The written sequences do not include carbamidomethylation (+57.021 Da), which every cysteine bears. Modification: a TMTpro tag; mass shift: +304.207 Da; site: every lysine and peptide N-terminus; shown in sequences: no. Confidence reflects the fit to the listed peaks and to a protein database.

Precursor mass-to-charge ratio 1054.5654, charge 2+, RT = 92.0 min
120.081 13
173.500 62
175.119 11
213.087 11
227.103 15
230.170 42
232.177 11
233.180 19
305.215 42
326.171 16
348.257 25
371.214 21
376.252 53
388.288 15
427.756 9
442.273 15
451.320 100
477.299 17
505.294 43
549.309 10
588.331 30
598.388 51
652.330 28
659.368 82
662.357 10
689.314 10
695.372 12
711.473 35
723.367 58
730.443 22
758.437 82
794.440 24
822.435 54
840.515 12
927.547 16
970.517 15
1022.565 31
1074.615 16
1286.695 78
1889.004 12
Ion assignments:
* 451.320 = y1 +K
* 598.388 = y2 +F
* 711.473 = y3 +L
* 840.515 = y4 +E
* 927.547 = y5 +S
* 1074.615 = y6 +F
* 1286.695 = y8 +PD
* 376.252 = b1 +A
* 505.294 = b2 +E
* 652.330 = b3 +M(+15.99)
* 723.367 = b4 +A
* 822.435 = b5 +V
* 588.331 = b3-64
* 659.368 = b4-64
* 758.437 = b5-64
* 970.517 = b7-64
* 348.257 = a1
* 477.299 = a2
* 695.372 = a4
* 794.440 = a5
* 1022.565 = prec-64^2
* 213.087 = PD internal
* 689.314 = PDFSEL internal
* 120.081 = F immonium
* 305.215 = intact tag
ID: AEM(+15.99)AVPDFSELFK (prob. 0.99)
Chemical formula: C84[13C]14H152N16[15N]4O28S | Monoisotopic mass: 2107.1157 Da | Matched intensity: 76% | Protein: Endoplasmic reticulum transmembrane helix translocase (Atp13a1, A6KAB6) | Location: 221-233 | Order not shown by the fragments: P6-D7

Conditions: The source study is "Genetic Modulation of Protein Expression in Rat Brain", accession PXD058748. Species sampled: Rattus norvegicus. The sample: material: whole brain. Enzyme: trypsin. Note that the data were acquired on Orbitrap Fusion with HCD fragmentation.